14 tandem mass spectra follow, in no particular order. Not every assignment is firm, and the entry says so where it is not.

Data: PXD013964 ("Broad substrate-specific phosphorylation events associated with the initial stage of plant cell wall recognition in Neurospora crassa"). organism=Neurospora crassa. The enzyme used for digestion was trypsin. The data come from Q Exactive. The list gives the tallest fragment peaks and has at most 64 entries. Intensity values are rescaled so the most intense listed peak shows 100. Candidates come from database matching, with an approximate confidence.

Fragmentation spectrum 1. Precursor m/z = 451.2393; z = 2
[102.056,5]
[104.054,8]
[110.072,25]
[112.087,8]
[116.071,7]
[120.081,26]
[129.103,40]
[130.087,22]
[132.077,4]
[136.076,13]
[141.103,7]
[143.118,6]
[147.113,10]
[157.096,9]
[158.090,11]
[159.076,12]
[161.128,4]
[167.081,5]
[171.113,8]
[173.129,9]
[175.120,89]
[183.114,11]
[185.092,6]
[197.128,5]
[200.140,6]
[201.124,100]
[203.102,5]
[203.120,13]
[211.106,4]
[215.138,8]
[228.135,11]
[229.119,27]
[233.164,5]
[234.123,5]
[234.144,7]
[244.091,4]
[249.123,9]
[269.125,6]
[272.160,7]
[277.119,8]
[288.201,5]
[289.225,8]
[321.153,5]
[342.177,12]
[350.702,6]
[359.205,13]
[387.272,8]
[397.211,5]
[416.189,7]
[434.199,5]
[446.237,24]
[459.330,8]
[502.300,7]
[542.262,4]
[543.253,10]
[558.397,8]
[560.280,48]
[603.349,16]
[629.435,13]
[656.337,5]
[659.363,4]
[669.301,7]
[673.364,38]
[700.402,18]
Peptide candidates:
#1 DLLNSPSR (near certain)
Matched intensity: 48%
Source protein: Spermine/spermidine synthase (NCU04698, Q7S5X0)
Assigned peaks: 112.087 (Imm-R-NH3); 157.096 (internal SP-CO); 167.081 (internal SP-H2O); 175.120 (y1); 185.092 (internal SP); 200.140 (internal LN-CO); 201.124 (a2); 211.106 (b2-H2O); 228.135 (internal LN); 229.119 (b2); 342.177 (y3-NH3); 359.205 (y3); 446.237 (y4); 543.253 (y5-NH3); 560.280 (y5); 656.337 (y6-NH3); 673.364 (y6)

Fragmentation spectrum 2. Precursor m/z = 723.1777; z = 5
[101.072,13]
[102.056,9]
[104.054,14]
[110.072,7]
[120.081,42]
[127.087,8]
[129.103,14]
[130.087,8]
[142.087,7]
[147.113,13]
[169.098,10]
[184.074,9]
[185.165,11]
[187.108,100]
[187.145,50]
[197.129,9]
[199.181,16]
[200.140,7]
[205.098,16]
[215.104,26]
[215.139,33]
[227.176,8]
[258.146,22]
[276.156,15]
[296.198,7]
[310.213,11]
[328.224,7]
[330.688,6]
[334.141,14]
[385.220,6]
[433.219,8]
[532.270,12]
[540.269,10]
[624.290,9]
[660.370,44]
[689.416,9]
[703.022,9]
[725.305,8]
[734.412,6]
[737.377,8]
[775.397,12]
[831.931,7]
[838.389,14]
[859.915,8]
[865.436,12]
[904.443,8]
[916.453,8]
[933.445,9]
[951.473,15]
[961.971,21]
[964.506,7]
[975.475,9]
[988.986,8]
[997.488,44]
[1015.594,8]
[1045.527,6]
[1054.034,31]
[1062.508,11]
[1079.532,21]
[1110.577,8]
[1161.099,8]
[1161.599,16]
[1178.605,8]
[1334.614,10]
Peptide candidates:
#1 DVMQNHLLQVLTLLAMERPISFSAEDIRDEK (near certain)
Matched intensity: 77%
Source protein: Glucose-6-phosphate 1-dehydrogenase (NCU09111, Q7RV86)
Assigned peaks: 101.072 (Imm-Q); 102.056 (Imm-E); 104.054 (Imm-M); 110.072 (Imm-H); 120.081 (Imm-F); 129.103 (y1-H2O); 130.087 (y1-NH3); 147.113 (y1); 187.108 (a2); 187.145 (internal LT-CO); 197.129 (internal LT-H2O); 199.181 (internal LL-CO); 215.104 (b2); 215.139 (internal LT); 227.176 (internal LL); 258.146 (y2-H2O); 276.156 (y2); 310.213 (internal LTL-H2O); 328.224 (internal LTL); 330.688 (y5 2+); 385.220 (internal DIR); 540.269 (b9 2+); 660.370 (y5); 703.022 (y18 3+); 725.305 (b6); 775.397 (y6); 831.931 (y14 2+); 838.389 (b7); 904.443 (y7); 951.473 (b8); 961.971 (y16 2+); 975.475 (y8); 997.488 (y17 2+); 1054.034 (y18 2+); 1062.508 (y9); 1079.532 (b9); 1110.577 (y19 2+); 1161.099 (y20 2+); 1161.599 (y20 2+ isotope); 1178.605 (b10)

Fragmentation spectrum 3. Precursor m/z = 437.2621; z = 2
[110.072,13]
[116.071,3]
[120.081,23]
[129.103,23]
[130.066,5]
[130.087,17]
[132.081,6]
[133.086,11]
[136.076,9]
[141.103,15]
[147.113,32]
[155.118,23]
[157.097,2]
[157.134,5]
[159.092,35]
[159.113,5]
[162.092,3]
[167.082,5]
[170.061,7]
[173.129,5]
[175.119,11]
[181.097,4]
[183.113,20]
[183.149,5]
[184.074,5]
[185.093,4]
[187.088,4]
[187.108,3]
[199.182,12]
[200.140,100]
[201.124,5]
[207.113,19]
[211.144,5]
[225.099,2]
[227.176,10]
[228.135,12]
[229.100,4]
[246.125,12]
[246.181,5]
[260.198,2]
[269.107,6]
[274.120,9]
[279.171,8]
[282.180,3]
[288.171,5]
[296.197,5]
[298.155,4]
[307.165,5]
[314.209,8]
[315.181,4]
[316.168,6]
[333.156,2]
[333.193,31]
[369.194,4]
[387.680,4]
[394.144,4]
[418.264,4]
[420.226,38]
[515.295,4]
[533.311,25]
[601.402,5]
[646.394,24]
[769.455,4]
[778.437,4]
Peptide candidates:
#1 NIILSWK (near certain)
Matched intensity: 62%
Source protein: Nucleoporin NUP188 (NCU00199, Q7RXM6)
Assigned peaks: 129.103 (y1-H2O); 130.087 (y1-NH3); 147.113 (y1); 159.092 (Imm-W); 173.129 (internal LS-CO); 183.113 (internal LS-H2O); 199.182 (internal II-CO); 200.140 (a2); 201.124 (internal LS); 227.176 (internal II); 228.135 (b2); 246.125 (internal SW-CO); 274.120 (internal SW); 296.197 (internal ILS-H2O); 314.209 (internal ILS); 315.181 (y2-H2O); 316.168 (y2-NH3); 333.193 (y2); 420.226 (y3); 515.295 (y4-H2O); 533.311 (y4); 646.394 (y5)

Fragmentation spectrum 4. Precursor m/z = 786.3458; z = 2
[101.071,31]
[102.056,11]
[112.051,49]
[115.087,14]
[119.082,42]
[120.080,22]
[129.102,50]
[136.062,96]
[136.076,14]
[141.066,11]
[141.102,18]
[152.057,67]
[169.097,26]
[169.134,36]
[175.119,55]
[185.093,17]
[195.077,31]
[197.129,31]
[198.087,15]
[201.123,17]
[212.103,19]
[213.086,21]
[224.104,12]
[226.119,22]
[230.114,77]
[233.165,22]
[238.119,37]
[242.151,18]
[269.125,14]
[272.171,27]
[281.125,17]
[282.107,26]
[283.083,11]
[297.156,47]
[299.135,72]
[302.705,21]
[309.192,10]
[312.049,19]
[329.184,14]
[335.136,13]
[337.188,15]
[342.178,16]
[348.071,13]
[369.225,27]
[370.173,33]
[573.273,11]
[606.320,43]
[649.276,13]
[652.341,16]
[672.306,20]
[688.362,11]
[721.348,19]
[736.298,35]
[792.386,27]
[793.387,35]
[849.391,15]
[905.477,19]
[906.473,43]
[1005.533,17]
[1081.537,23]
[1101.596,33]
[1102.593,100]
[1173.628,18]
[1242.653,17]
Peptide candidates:
#1 AGLSPAQISGS(+79.97)M(+15.99)SNR (toss-up)
#2 AGLSPAQISGSM(+15.99)S(+79.97)NR (long shot)
#3 AGLSPAQIS(+79.97)GSM(+15.99)SNR (long shot)
Source protein: GTPase Ras2p (NCU06111, Q7S5H7)
Assigned peaks, taking the likeliest candidate: 101.071 (a2); 175.119 (y1); 242.151 (b3); 329.184 (b4); 573.273 (y11-H3PO4 2+); 649.276 (y6-H3PO4); 736.298 (y7-H3PO4); 849.391 (y8-H3PO4)

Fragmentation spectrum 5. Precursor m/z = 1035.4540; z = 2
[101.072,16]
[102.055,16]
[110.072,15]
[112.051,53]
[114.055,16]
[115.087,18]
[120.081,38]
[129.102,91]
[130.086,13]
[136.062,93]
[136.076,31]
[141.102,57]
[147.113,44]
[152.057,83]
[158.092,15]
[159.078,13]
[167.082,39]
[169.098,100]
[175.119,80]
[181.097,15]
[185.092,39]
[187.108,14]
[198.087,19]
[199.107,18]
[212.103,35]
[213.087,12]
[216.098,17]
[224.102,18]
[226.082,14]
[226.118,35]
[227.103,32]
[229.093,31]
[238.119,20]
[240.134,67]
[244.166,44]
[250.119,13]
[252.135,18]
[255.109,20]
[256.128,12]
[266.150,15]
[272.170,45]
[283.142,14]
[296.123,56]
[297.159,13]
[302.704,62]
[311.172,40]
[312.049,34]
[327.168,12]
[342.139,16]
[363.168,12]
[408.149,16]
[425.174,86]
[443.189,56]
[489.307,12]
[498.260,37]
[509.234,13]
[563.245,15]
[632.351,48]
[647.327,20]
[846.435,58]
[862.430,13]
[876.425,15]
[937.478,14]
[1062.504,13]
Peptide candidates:
#1 (+42.01)-ANNTIT(+79.97)PSSSEPEMTQIK (likely)
Assigned peaks: 101.072 (Imm-Q); 102.055 (Imm-E); 114.055 (b1); 129.102 (y1-H2O); 130.086 (y1-NH3); 147.113 (y1); 342.139 (b3); 425.174 (b4-H2O); 443.189 (b4); 489.307 (y4); 846.435 (y7); 1062.504 (y9)

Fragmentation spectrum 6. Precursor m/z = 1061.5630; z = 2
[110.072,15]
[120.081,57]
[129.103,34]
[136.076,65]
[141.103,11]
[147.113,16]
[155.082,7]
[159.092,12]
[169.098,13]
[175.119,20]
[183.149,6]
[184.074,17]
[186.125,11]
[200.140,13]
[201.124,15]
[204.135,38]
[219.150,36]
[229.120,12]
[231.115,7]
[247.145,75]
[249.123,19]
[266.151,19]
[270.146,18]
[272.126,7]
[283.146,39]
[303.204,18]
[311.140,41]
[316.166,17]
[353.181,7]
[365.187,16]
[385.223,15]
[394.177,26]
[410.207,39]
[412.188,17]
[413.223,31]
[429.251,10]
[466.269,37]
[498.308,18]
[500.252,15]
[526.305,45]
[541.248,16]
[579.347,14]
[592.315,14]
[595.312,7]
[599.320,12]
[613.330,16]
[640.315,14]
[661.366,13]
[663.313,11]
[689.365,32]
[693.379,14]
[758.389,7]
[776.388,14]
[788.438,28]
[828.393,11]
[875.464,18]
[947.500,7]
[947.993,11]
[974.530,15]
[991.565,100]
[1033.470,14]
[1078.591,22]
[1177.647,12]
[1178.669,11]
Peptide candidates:
#1 VFYFTSTVVSPPAFIYVGK (near certain)
Matched intensity: 69%
Source protein: Coiled-coil domain-containing protein 25 (NCU06750, Q7SCC7)
Assigned peaks: 120.081 (Imm-F); 129.103 (y1-H2O); 136.076 (Imm-Y); 141.103 (internal PA-CO); 147.113 (y1); 169.098 (internal PA); 186.125 (y2-H2O); 201.124 (internal TV); 204.135 (y2); 219.150 (a2); 231.115 (internal FT-H2O); 247.145 (b2); 249.123 (internal FT); 266.151 (internal PPA); 283.146 (internal FY-CO); 303.204 (y3); 311.140 (internal FY); 316.166 (internal PAF); 353.181 (internal SPPA); 394.177 (internal YFT-H2O); 410.207 (b3); 412.188 (internal YFT); 429.251 (internal PAFI); 466.269 (y4); 526.305 (internal PPAFI); 579.347 (y5); 592.315 (internal PAFIY); 640.315 (b5-H2O); 689.365 (internal PPAFIY); 828.393 (b7-H2O); 974.530 (y9-NH3); 991.565 (y9); 1078.591 (y10); 1177.647 (y11)

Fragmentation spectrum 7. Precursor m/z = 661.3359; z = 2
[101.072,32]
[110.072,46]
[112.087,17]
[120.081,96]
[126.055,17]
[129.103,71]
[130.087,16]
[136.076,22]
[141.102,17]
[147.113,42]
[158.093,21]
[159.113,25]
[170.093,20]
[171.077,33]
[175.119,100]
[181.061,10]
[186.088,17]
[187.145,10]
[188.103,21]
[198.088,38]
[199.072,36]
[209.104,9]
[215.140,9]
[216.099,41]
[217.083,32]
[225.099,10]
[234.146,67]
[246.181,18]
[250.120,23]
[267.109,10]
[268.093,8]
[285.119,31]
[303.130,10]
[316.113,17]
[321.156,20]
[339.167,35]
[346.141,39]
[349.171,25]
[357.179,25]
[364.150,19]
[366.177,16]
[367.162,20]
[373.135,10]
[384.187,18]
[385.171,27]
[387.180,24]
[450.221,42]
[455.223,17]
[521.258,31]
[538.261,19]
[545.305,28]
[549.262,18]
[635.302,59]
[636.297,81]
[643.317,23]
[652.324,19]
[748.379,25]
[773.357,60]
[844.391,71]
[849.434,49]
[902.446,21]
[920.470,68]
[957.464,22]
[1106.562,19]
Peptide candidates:
#1 QSSVATINATDSK (near certain)
Matched intensity: 41%
Source protein: Cation-transporting ATPase 4 (NCU04898, Q7S1D7)
Assigned peaks: 101.072 (a1); 129.103 (y1-H2O); 130.087 (y1-NH3); 147.113 (y1); 188.103 (a2); 198.088 (b2-H2O); 199.072 (b2-NH3); 216.099 (b2); 234.146 (y2); 285.119 (b3-H2O); 303.130 (b3); 349.171 (y3); 384.187 (b4-H2O); 385.171 (b4-NH3); 450.221 (y4); 455.223 (b5-H2O); 521.258 (y5); 635.302 (y6); 652.324 (precursor-H2O 2+); 748.379 (y7); 849.434 (y8); 920.470 (y9); 1106.562 (y11)

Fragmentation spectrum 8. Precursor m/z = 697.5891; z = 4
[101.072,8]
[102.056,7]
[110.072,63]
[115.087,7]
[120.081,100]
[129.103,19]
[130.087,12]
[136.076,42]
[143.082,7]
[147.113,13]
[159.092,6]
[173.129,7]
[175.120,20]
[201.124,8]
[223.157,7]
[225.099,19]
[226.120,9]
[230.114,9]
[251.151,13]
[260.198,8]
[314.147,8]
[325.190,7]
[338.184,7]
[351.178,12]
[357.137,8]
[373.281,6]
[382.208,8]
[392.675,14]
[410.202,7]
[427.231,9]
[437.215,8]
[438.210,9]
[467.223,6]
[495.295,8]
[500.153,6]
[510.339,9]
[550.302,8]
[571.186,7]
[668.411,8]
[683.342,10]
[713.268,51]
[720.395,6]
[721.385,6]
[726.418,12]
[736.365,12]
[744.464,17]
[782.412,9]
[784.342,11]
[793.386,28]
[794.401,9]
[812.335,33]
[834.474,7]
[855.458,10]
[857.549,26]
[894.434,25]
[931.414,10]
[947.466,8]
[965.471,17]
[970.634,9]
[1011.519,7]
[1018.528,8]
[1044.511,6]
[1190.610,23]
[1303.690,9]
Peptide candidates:
#1 AAAHSC(+57.02)DVFTTVSHITAYESEHLLK (near certain)
Matched intensity: 61%
Source protein: Glycogen [starch] synthase (gsy-1, O93869)
Assigned peaks: 102.056 (Imm-E); 110.072 (Imm-H); 115.087 (a2); 120.081 (Imm-F); 129.103 (y1-H2O); 130.087 (y1-NH3); 136.076 (Imm-Y); 143.082 (b2); 147.113 (y1); 173.129 (internal TV-CO); 201.124 (internal TV); 223.157 (internal HI-CO); 225.099 (internal HS); 251.151 (internal HI); 260.198 (y2); 338.184 (internal SHI); 351.178 (b4); 357.137 (b7 2+); 373.281 (y3); 438.210 (b5); 467.223 (internal SEHL); 500.153 (internal HSC(+57.02)D); 510.339 (y4); 713.268 (b7); 726.418 (y6); 784.342 (a8); 812.335 (b8); 855.458 (y7); 1018.528 (y8); 1190.610 (y10); 1303.690 (y11)

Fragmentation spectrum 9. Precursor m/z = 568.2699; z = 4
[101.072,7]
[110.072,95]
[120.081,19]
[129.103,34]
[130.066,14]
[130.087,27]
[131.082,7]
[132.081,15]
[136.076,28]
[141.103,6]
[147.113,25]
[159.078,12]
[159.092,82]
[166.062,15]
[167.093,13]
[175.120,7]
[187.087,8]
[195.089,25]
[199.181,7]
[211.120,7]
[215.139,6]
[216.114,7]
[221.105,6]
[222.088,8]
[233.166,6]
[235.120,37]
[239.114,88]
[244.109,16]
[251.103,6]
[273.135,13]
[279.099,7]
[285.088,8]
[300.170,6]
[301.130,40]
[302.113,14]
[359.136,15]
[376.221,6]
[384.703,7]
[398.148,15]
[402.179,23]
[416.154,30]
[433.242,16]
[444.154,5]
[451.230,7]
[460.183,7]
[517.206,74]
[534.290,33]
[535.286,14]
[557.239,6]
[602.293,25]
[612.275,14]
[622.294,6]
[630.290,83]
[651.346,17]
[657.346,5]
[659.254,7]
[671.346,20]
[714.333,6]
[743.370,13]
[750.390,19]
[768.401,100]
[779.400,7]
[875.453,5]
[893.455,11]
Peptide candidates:
#1 THYDLITGWDYHPHTGTGAK (near certain)
Matched intensity: 78%
Source protein: Orotidine 5'-phosphate decarboxylase (pyr-4, P05035)
Assigned peaks: 110.072 (Imm-H); 129.103 (y1-H2O); 130.087 (y1-NH3); 131.082 (internal TG-CO); 136.076 (Imm-Y); 147.113 (y1); 159.078 (internal TG); 159.092 (Imm-W); 211.120 (a2); 215.139 (internal IT); 216.114 (internal GW-CO); 221.105 (b2-H2O); 235.120 (internal HP); 239.114 (b2); 244.109 (internal GW); 251.103 (internal YD-CO); 273.135 (internal HY-CO); 279.099 (internal YD); 301.130 (internal HY); 302.113 (internal WD); 359.136 (internal GWD); 376.221 (y4); 384.703 (y8 2+); 402.179 (b3); 433.242 (y5); 451.230 (b8 2+); 460.183 (internal TGWD); 517.206 (b4); 534.290 (y6); 602.293 (a5); 612.275 (b5-H2O); 630.290 (b5); 671.346 (y7); 743.370 (b6); 750.390 (y8-H2O); 768.401 (y8)

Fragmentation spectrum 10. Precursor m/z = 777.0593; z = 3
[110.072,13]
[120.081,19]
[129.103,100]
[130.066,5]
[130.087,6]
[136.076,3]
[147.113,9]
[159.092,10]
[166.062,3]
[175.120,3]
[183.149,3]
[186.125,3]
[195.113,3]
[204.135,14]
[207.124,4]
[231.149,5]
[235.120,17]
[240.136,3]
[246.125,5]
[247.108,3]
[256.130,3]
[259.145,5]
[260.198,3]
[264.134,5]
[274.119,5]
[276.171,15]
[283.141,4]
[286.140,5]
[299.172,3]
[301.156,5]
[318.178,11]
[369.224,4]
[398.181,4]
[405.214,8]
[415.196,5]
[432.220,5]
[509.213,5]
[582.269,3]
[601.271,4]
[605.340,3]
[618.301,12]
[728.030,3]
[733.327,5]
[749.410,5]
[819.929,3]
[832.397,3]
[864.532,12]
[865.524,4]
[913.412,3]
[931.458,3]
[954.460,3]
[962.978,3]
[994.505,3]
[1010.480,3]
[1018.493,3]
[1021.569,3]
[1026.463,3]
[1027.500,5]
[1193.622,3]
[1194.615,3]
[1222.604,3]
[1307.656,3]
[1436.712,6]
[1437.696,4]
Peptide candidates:
#1 FKENGDNLNRPIVVDWNNGK (near certain)
Matched intensity: 56%
Source protein: DUF1687-domain-containing protein (NCU02595, Q7SG25)
Assigned peaks: 120.081 (Imm-F); 129.103 (y1-H2O); 130.087 (y1-NH3); 147.113 (y1); 159.092 (Imm-W); 186.125 (y2-H2O); 204.135 (y2); 259.145 (b2-NH3); 276.171 (b2); 318.178 (y3); 405.214 (b3); 415.196 (y4-NH3); 432.220 (y4); 601.271 (y5-NH3); 618.301 (y5); 733.327 (y6); 832.397 (y7); 931.458 (y8); 962.978 (y17 2+); 1018.493 (y18-H2O 2+); 1027.500 (y18 2+)

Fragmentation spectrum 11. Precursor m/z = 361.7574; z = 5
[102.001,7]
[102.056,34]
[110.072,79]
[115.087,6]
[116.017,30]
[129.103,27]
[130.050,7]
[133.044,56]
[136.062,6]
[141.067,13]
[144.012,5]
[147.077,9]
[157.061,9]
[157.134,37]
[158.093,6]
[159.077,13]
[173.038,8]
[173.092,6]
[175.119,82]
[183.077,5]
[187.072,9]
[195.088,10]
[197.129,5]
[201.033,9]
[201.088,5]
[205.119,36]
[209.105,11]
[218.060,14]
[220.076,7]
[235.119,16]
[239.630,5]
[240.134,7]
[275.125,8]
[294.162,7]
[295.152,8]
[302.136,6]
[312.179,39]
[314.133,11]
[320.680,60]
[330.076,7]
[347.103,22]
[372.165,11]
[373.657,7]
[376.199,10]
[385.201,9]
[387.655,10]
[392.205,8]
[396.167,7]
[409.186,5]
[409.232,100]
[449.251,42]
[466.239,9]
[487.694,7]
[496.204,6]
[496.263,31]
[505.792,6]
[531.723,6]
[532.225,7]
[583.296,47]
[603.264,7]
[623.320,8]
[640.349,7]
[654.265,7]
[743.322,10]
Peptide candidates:
#1 C(+57.02)GELGHHAEAC(+57.02)SSPHR (near certain)
Matched intensity: 64%
Source protein: Zinc knuckle domain-containing protein (NCU05800, V5ILT0)
Assigned peaks: 102.056 (Imm-E); 110.072 (Imm-H); 133.044 (a1); 158.093 (y1-NH3); 159.077 (internal GE-CO); 173.092 (internal AE-CO); 175.119 (y1); 183.077 (internal AE-H2O); 187.072 (internal GE); 195.088 (internal GH); 201.088 (internal AE); 205.119 (y3 2+); 209.105 (internal HA); 218.060 (b2); 235.119 (internal PH); 239.630 (y4-H2O 2+); 275.125 (internal HH); 295.152 (y2-NH3); 312.179 (y2); 347.103 (b3); 372.165 (y6 2+); 392.205 (y3-NH3); 396.167 (b7 2+); 409.186 (internal HAEA); 409.232 (y3); 496.204 (b9 2+); 496.263 (y4); 531.723 (b10 2+); 532.225 (b10 2+ isotope); 583.296 (y5); 654.265 (b6); 743.322 (y6)

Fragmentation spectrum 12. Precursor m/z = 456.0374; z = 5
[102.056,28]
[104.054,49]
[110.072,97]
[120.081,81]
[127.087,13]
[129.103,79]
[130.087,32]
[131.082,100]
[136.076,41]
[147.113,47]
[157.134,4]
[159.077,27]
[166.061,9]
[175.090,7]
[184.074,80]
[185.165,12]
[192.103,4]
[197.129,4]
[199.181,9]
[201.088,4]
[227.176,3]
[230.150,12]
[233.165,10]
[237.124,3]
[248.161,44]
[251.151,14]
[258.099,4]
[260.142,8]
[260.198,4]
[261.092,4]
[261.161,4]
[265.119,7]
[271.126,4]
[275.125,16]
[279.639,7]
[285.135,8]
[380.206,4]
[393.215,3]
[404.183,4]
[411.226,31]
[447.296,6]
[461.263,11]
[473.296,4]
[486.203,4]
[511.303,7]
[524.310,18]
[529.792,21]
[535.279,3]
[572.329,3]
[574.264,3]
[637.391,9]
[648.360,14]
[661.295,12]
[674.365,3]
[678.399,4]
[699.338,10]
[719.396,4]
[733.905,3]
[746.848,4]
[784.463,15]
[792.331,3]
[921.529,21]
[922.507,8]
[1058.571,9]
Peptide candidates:
#1 SAMKENMEALIHHFLLYTK (near certain)
Matched intensity: 80%
Source protein: NADH-ubiquinone oxidoreductase 49 kDa subunit, mitochondrial (nuo-49, P22142)
Assigned peaks: 102.056 (Imm-E); 104.054 (Imm-M); 110.072 (Imm-H); 120.081 (Imm-F); 129.103 (y1-H2O); 130.087 (y1-NH3); 131.082 (a2); 136.076 (Imm-Y); 147.113 (y1); 159.077 (b2); 199.181 (internal LI-CO); 201.088 (internal EA); 227.176 (internal LI); 230.150 (y2-H2O); 233.165 (internal FL-CO); 237.124 (internal YT-CO); 248.161 (y2); 251.151 (internal IH); 260.142 (internal MK); 261.092 (internal ME); 261.161 (internal FL); 265.119 (internal YT); 275.125 (internal HH); 285.135 (internal HF); 393.215 (y3-H2O); 411.226 (y3); 461.263 (y7 2+); 511.303 (internal HFLL); 524.310 (y4); 529.792 (y8 2+); 535.279 (internal IHHF); 637.391 (y5); 661.295 (b6); 678.399 (y11 2+); 733.905 (y12-H2O 2+); 746.848 (b13 2+); 784.463 (y6); 792.331 (b7); 921.529 (y7); 1058.571 (y8)

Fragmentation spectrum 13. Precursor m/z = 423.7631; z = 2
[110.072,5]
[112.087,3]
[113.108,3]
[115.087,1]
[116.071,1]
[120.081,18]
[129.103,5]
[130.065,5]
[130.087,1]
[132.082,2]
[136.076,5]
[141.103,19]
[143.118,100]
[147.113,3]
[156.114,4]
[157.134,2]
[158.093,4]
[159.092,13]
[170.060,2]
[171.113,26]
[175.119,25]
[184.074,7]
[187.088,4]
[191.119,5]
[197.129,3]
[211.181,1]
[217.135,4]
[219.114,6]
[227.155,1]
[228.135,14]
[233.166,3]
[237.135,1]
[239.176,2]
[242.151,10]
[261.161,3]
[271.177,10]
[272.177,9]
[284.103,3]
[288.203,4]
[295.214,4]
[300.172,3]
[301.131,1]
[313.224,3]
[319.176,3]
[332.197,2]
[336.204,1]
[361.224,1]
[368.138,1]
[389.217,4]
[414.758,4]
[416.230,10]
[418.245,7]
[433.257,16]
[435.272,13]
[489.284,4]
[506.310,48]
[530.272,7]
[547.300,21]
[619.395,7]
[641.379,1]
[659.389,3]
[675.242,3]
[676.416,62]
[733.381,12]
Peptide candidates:
#1 GLGIAFLR (near certain)
Matched intensity: 66%
Source protein: GTP-binding protein Obg (NCU05302, Q7S8Z8)
Assigned peaks: 112.087 (Imm-R-NH3); 120.081 (Imm-F); 143.118 (a2); 158.093 (y1-NH3); 171.113 (b2); 175.119 (y1); 191.119 (internal AF-CO); 219.114 (internal AF); 228.135 (b3); 233.166 (internal FL-CO); 242.151 (internal GIA); 261.161 (internal FL); 271.177 (y2-NH3); 288.203 (y2); 332.197 (internal IAF); 389.217 (internal GIAF); 414.758 (precursor-H2O 2+); 418.245 (y3-NH3); 435.272 (y3); 489.284 (y4-NH3); 506.310 (y4); 619.395 (y5); 659.389 (y6-NH3); 676.416 (y6)

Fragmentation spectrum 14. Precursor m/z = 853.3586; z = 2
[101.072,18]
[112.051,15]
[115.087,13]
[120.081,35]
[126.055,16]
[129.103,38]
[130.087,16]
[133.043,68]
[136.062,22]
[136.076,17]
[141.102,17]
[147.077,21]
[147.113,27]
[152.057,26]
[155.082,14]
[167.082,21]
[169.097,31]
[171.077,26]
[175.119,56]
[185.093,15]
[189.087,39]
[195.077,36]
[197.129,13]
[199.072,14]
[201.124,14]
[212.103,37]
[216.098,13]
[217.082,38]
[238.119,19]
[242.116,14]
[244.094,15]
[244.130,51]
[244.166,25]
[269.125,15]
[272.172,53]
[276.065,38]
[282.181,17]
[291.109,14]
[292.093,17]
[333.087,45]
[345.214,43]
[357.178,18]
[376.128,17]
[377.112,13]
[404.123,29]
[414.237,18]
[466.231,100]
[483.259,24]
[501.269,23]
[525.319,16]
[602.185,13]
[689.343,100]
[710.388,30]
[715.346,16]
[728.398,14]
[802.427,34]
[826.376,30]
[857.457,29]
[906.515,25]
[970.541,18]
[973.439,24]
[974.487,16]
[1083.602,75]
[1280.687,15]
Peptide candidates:
#1 SEC(+57.02)DGALFGAVSS(+79.97)PTK (very likely)
#2 SEC(+57.02)DGALFGAVS(+79.97)SPTK (long shot)
Matched intensity: 26%
Source protein: homoisocitrate dehydrogenase (lys-7, Q7SH15)
Assigned peaks, taking the likeliest candidate: 120.081 (Imm-F); 129.103 (y1-H2O); 130.087 (y1-NH3); 133.043 (Imm-C(cam)); 147.113 (y1); 189.087 (a2); 199.072 (b2-H2O); 217.082 (b2); 345.214 (y3); 377.112 (b3); 414.237 (y4-H3PO4); 501.269 (y5-H3PO4); 602.185 (b6-H2O); 728.398 (y8-H3PO4); 826.376 (y8); 973.439 (y9)